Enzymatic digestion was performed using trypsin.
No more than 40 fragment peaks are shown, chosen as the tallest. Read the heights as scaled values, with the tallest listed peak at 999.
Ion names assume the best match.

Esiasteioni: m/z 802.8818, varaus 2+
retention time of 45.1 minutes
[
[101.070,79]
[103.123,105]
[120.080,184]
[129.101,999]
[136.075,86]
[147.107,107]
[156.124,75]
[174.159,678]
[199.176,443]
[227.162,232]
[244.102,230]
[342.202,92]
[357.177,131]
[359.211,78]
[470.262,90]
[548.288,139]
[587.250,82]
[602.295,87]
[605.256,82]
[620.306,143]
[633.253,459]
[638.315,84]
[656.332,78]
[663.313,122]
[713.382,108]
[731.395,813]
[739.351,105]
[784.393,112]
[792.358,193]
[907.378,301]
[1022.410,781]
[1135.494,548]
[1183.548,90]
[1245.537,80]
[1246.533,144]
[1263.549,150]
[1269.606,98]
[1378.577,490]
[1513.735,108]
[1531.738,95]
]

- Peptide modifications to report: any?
  None.

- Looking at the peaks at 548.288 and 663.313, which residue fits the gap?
  Subtraction gives 115.025, which matches the residue mass of aspartate (D) (115.027).

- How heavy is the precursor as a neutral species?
  In daltons, 1603.749, from (m/z − 1.00728) × 2.

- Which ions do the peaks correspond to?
  immonium Q at 101.070, b3 at 342.202, int LDQ at 357.177, b4 at 470.262, y4 at 548.288, y5 at 663.313, y6 at 792.358, y7 at 907.378, y8 at 1022.410, y9 at 1135.494, y10-H2O at 1245.537, y10-NH3 at 1246.533, y10 at 1263.549, y11 at 1378.577

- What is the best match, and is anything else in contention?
  LLDQLDDEDEMLR
Confidence: 90%
Competing matches: n/a

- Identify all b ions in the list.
  b3 and b4.

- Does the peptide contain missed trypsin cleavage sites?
  Count: 0.

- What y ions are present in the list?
  y4, y5, y6, y7, y8, y9, y10 and y11.

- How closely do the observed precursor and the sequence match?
  theoretical_mz=802.8773; error=+5.7 ppm.